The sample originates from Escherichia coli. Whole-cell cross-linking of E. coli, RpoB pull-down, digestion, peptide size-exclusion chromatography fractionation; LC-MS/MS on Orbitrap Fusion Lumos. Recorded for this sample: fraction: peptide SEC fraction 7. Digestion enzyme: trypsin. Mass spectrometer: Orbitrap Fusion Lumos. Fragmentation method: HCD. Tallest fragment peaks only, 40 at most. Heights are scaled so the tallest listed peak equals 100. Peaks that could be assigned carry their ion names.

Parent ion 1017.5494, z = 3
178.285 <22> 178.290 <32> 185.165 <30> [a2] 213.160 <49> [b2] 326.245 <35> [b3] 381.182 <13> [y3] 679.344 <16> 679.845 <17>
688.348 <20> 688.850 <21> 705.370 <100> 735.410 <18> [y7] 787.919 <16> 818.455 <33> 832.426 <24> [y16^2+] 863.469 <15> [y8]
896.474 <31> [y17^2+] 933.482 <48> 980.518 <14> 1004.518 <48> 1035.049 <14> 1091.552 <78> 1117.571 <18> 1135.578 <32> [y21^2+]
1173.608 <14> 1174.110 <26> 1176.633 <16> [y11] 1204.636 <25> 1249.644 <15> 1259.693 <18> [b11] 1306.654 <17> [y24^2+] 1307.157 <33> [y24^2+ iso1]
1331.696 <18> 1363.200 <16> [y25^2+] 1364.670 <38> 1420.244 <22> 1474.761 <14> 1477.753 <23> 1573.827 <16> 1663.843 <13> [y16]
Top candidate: VLLLDNLSDYIKPGM[Oxidation]SVEAIQGIIASM[Oxidation]K
Estimated confidence: probable
Backbone bonds with an ion: 10 of 27
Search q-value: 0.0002
From protein: Pole-localizer protein TmaR (tmaR, P0A8M8)
Protein positions: 42-69
Species: Escherichia coli
Observed mass: 3049.626 Da
Order not shown by the fragments: V1-L2, D5-L7, S8-I11, P13-V17, E18-I20, G22-A25, S26-K28
Probably co-isolated: KFNQLATEIDNTVVLC[Carbamidomethyl]ISADLPFAQSR [z=3] - 705.37 (y6) | 818.46 (y7) | 933.48 (y8) | 1004.52 (y9) | 1091.55 (y10) | 1204.64 (y11) | 1364.67 (y12) | 1474.76 (b13) | 1477.75 (y13) | 1573.83 (b14)